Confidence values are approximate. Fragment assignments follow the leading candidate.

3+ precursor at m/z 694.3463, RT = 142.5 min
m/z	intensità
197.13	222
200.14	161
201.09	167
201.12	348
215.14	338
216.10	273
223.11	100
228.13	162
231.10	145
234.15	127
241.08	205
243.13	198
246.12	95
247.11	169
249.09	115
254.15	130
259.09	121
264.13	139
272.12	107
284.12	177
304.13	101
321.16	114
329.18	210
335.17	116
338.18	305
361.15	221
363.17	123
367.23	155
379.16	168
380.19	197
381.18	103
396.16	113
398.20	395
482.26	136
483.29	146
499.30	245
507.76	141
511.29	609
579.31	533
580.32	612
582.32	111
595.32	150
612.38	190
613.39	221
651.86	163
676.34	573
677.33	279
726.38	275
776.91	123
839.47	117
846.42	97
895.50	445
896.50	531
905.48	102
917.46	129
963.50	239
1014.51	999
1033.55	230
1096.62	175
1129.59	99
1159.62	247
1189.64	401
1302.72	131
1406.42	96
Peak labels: 234.15 y(2) +SK | 482.26 y(4) +TF | 579.31 y(5) +P | 726.38 y(6) +F | 839.47 y(7) +I | 1033.55 y(9) +GH | 1189.64 y(11) +GV | 595.32 y(11)(2+) | 1302.72 y(12) +I | 651.86 y(12)(2+) | 776.91 y(14)(2+) +SY | 272.12 b(3) +AAE
Possible peptides:
- AAEEGASYIGVGHIFPTFSK (confidence 99%)
PTMs: none | Molecular formula: C96H141N23O29 | Error: -4.6 ppm | Intensity explained: 17% | Backbone bonds with an ion: 10 of 19 | Order taken from the database: A1-E3, E4-A6, S7-Y8, G10-V11, G12-H13, T17-F18, S19-K20

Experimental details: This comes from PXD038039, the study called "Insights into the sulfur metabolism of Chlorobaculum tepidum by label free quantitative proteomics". Material from Chlorobaculum tepidum TLS was analysed. Label-free proteomics of the green sulfur bacterium Chlorobaculum tepidum at different metabolic states: sulfur production (10 h), start (20 h) and end (40 h) of sulfur consumption after incubation. Whole cell lysates and purified extracellular sulfur globules were analysed. Conditions of this sample: material: whole cell lysate; time: 40 hours post incubation. The proteins had been digested by trypsin. The method of fragmentation was HCD.